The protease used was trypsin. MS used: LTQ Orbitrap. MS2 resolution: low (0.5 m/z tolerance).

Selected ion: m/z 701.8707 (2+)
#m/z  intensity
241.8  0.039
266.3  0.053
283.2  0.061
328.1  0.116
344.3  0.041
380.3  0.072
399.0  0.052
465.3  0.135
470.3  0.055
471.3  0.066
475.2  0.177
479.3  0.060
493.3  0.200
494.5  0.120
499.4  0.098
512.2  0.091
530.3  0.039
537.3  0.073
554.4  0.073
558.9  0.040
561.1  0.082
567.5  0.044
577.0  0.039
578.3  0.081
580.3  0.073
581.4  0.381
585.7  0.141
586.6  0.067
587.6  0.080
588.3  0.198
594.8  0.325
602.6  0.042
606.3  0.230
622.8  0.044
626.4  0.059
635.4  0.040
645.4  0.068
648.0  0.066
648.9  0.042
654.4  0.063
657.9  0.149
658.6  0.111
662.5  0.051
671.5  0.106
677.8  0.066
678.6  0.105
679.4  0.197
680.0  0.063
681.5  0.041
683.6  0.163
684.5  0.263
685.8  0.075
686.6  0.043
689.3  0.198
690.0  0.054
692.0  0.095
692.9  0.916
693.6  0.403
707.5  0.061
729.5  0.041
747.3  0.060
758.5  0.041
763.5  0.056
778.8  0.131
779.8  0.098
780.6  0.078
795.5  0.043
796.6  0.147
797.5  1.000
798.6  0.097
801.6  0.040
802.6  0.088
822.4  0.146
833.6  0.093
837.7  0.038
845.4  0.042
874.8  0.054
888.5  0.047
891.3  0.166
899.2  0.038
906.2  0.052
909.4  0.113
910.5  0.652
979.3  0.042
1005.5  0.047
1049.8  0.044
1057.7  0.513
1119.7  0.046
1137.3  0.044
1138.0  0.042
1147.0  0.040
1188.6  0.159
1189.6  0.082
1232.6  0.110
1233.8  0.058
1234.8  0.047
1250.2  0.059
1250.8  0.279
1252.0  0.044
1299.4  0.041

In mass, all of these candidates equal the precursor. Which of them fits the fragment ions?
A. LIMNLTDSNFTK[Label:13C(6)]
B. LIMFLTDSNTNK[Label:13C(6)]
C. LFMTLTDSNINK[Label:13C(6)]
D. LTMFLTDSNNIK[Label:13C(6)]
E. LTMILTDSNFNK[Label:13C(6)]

The answer is D.

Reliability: 0.99
Fragment assignments:
y2	266.3
y3	380.3
y5	581.4
y7	797.5
y8	910.5
y9	1057.7
y10	1188.6
y10++	594.8
b4	493.3
b5	606.3
b6	707.5
b7	822.4
b8	909.4
b11	1250.8
b3-H2O	328.1
b4-H2O	475.2
b5-H2O	588.3
b9-H2O	1005.5
b10-H2O	1119.7
b11-H2O	1232.6
a4	465.3
a5	578.3
y6-NH3 or a6	679.4
precursor-H2O++	692.9
y7 isotope	798.6
y10 isotope	1189.6